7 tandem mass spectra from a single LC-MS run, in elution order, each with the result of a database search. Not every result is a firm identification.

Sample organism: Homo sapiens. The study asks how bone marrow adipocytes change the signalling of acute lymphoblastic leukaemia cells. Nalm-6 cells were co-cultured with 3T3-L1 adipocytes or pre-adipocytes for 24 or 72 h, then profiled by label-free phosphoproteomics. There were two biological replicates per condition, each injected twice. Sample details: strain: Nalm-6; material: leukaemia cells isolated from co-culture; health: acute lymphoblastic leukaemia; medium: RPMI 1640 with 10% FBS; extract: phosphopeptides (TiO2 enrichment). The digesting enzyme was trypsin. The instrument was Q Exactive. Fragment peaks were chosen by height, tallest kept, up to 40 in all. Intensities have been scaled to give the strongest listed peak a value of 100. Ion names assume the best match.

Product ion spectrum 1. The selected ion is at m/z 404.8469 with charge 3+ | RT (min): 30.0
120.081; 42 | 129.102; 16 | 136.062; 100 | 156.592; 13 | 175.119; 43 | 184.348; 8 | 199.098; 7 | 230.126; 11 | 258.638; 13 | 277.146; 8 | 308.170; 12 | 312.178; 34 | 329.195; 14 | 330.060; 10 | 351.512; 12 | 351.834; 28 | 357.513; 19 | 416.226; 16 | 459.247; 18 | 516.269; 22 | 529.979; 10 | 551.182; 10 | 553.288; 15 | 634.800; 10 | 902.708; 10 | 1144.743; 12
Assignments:
| m/z | ion |
|---|---|
| 175.12 | y1 |
| 312.18 | y2 |
| 156.59 | y2 2+ |
| 459.25 | y3 |
| 230.13 | y3 2+ |
| 516.27 | y4 |
| 258.64 | y4 2+ |
| 120.08 | Imm-F |
Possible peptides:
- QRTS(+79.97)GSGFHR | tentative
- QRTSGS(+79.97)GFHR | speculative
- QRT(+79.97)SGSGFHR | speculative
Positional isomers that this scan does not fully resolve.
Source protein: Pre-mRNA-splicing regulator WTAP (WTAP, Q15007)

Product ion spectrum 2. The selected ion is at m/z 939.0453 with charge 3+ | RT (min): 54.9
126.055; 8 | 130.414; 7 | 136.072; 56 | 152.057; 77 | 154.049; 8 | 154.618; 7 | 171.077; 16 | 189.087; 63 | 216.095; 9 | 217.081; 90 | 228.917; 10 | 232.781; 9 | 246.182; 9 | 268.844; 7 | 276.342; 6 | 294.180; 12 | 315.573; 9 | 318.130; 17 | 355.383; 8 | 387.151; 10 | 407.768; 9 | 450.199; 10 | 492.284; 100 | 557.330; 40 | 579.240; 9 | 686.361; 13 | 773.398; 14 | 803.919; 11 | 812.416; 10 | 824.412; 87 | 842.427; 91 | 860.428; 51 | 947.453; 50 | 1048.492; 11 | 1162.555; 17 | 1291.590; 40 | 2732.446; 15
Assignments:
| m/z | ion |
|---|---|
| 294.18 | y2 |
| 492.28 | y4 |
| 686.36 | y6 |
| 773.40 | y7 |
| 860.43 | y8 |
| 947.45 | y9 |
| 1048.49 | y10 |
| 1162.56 | y11 |
| 1291.59 | y12 |
| 217.08 | b2 |
| 318.13 | b3 |
| 842.43 | y8-H2O |
| 387.15 | b4-H2O |
| 189.09 | a2 |
Possible peptides:
- SETSTS(+79.97)DNTETYQENTSSSGHPTFK | speculative
- SETS(+79.97)TSDNTETYQENTSSSGHPTFK | speculative
- SETSTSDNTET(+79.97)YQENTSSSGHPTFK | speculative
- SETSTSDNT(+79.97)ETYQENTSSSGHPTFK | speculative
Positional isomers that this scan does not fully resolve.

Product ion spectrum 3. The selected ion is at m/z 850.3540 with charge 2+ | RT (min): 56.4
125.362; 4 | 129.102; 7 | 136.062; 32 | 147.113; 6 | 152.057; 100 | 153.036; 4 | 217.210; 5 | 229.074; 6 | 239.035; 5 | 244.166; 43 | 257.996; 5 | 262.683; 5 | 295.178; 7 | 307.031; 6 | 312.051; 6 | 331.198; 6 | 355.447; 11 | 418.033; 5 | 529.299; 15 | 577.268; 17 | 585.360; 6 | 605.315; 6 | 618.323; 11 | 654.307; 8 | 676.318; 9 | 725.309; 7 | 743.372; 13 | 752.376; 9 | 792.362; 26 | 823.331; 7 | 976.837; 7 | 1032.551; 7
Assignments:
| m/z | ion |
|---|---|
| 147.11 | y1 |
| 244.17 | y2 |
| 331.20 | y3 |
| 529.30 | y5 |
| 725.31 | y12 2+ |
| 129.10 | y1-H2O |
| 577.27 | y10-H3PO4 2+ |
| 676.32 | y12-H3PO4 2+ |
| 743.37 | b7-H3PO4 |
Possible peptides:
- YSPTS(+79.97)PKYS(+79.97)PTSPK | good
- YSPTS(+79.97)PKY(+79.97)SPTSPK | speculative
Positional isomers that this scan does not fully resolve.
PTMs: phosphorylation on S5 and phosphorylation on S9
Explained intensity: 30%
Source protein: DNA-directed RNA polymerase II subunit RPB1 (POLR2A, P24928)

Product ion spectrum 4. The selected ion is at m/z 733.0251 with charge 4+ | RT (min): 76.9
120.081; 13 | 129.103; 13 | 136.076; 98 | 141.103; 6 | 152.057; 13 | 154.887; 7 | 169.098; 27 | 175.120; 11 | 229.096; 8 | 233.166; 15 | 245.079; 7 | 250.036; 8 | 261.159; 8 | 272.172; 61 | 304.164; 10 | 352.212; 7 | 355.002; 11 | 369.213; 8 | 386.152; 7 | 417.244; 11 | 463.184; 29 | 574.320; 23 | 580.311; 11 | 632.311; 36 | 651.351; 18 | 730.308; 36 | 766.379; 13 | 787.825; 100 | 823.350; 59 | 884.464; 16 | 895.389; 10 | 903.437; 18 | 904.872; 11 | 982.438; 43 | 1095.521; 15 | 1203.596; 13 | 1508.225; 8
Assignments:
| m/z | ion |
|---|---|
| 175.12 | y1 |
| 304.16 | y2 |
| 417.24 | y3 |
| 580.31 | y4 |
| 651.35 | y5 |
| 766.38 | y6 |
| 903.44 | y7 |
| 730.31 | y12-H3PO4 2+ |
| 787.83 | y13-H3PO4 2+ |
| 823.35 | y14-H3PO4 2+ |
| 904.87 | y15-H3PO4 2+ |
| 245.08 | int DE |
| 463.18 | int PSYD |
| 136.08 | Imm-Y |
Possible peptides:
- EGMNPSYDEYADS(+79.97)DEDQHDAYLER | good
PTMs: phosphorylation on S13
Explained intensity: 53%
Source protein: FACT complex subunit SSRP1 (SSRP1, Q08945)

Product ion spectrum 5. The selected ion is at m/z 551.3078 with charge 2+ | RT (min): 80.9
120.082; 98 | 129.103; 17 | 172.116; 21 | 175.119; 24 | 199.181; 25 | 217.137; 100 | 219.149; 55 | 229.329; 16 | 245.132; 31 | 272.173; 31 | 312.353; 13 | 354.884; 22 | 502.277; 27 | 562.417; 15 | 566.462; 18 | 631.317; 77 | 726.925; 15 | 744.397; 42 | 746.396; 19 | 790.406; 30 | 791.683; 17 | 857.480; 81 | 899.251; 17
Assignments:
| m/z | ion |
|---|---|
| 175.12 | y1 |
| 502.28 | y4 |
| 631.32 | y5 |
| 744.40 | y6 |
| 857.48 | y7 |
| 245.13 | b2 |
| 217.14 | a2 |
Possible peptides:
- MILLEVNNR | firm
PTMs: none
Explained intensity: 47%
Source protein: Actin-related protein 2/3 complex subunit 2 (ARPC2, O15144)

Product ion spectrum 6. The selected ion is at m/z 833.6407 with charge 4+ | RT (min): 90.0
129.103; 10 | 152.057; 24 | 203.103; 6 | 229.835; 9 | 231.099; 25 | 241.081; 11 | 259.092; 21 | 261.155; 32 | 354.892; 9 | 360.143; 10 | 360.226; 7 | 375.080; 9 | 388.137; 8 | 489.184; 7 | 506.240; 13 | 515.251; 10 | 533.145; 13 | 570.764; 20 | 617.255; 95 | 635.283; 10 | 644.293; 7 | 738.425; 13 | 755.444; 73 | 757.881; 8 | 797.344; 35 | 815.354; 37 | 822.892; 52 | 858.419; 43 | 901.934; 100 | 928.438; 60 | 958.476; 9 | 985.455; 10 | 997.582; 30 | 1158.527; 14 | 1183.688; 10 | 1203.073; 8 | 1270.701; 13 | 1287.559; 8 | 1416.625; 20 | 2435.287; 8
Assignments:
| m/z | ion |
|---|---|
| 261.16 | y2 |
| 360.23 | y3 |
| 755.44 | y7 |
| 997.58 | y9 |
| 1183.69 | y11 |
| 1270.70 | y12 |
| 822.89 | y14 2+ |
| 858.42 | y15 2+ |
| 901.93 | y16 2+ |
| 958.48 | y17 2+ |
| 617.26 | b5 |
| 815.35 | b7 |
| 928.44 | b8 |
| 515.25 | b9 2+ |
| 1158.53 | b10 |
| 1287.56 | b11 |
| 644.29 | b11 2+ |
| 1416.63 | b12 |
| 129.10 | y1-H2O |
| 738.43 | y7-NH3 |
| 797.34 | b7-H2O |
| 506.24 | b9-H2O 2+ |
| 570.76 | b10-H2O 2+ |
| 635.28 | b11-H2O 2+ |
| 203.10 | int TE-CO |
| 231.10 | int TE |
| 241.08 | int EE-H2O |
| 259.09 | int EE |
| 360.14 | int TEE |
| 375.08 | int MY(+79.97) |
| 388.14 | int EEE |
| 489.18 | int TEEE |
| 533.15 | int SAMY(+79.97) |
Possible peptides:
- SREEDPTLTEEEISAMY(+79.97)SSVNKPGQLVNK | firm
PTMs: phosphorylation on Y17
Explained intensity: 92%
Source protein: Phosphoprotein associated with glycosphingolipid-enriched microdomains 1 (PAG1, Q9NWQ8)

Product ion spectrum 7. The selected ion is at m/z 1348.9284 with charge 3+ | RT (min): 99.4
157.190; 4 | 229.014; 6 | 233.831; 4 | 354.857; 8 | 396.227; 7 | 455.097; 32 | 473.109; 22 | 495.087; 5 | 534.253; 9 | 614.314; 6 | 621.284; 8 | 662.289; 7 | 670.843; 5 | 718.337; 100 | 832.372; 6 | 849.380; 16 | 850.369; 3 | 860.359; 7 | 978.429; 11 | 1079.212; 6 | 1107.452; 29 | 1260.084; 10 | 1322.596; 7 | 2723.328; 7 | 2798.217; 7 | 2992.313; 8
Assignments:
| m/z | ion |
|---|---|
| 534.25 | y5 |
| 621.28 | y6 |
| 718.34 | y7 |
| 849.38 | y8 |
| 978.43 | y9 |
| 860.36 | b8 |
| 1260.08 | y24-NH3 2+ |
| 396.23 | int PGLQ |
| 614.31 | int PSTQLS |
Possible peptides:
- NQMGDSNISS(+79.97)PGLQPSTQLSNLGSTETLEEMPSGSQDK | speculative
- NQMGDSNISSPGLQPSTQLSNLGS(+79.97)TETLEEMPSGSQDK | speculative
- NQMGDSNISSPGLQPSTQLS(+79.97)NLGSTETLEEMPSGSQDK | speculative
- NQMGDSNISSPGLQPSTQLSNLGST(+79.97)ETLEEMPSGSQDK | speculative
Positional isomers that this scan does not fully resolve.